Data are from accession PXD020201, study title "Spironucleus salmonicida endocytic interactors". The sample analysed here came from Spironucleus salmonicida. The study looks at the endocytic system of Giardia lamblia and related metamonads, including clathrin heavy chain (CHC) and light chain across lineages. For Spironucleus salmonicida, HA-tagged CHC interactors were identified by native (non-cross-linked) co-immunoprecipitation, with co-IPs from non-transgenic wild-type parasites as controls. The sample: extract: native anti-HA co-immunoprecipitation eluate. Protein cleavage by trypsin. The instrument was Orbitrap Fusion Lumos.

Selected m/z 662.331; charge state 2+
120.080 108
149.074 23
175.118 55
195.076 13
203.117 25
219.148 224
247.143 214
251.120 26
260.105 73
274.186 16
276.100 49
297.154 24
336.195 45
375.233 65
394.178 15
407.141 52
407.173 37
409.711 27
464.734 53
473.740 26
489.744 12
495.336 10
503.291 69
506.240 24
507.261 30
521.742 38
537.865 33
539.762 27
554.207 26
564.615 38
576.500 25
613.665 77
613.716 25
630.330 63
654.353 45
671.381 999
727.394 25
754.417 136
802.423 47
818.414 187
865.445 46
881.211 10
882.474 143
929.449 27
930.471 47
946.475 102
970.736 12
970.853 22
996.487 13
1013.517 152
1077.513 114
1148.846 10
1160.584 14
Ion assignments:
y1+ +R: 175.118
y2+ +V: 274.186
y3+ +T: 375.233
y4+ +Q: 503.291
y6+ +PA: 671.381
y6++: 336.195
y7+ +M[+15.9949]: 818.414
y7++: 409.711
y8+ +Q: 946.475
y8++: 473.740
y9+ +M: 1077.513
b2+ +VF: 247.143
b4+ +MQ: 506.240
y6-NH3+: 654.353
y7-CH4SO+: 754.417
y8-CH4SO+: 882.474
y8-NH3+: 929.449
y8-H2O++: 464.734
y9-CH4SO+: 1013.517
y10-CH4SO+: 1160.584
a2+: 219.148
p-CH4SO++: 630.330
int. MQ: 260.105
int. QM[+15.9949]: 276.100
int. PAQ: 297.154
int. MQM[+15.9949]: 407.141
int. FMQ: 407.173
int. FMQM[+15.9949]: 554.207
imm. F: 120.080
Top hit: VFMQM[+15.9949]PAQTVR
Confidence: very strong, 99%
PTMs: oxidation on M5 | Monoisotopic mass: 1322.6475 Da | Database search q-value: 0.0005 | From protein: Radial spokehead-like protein (SS50377_16655, V6LH27) | Precursor neutral mass: 1322.647 Da | Order not fixed by the main ion series: V1-F2, P6-A7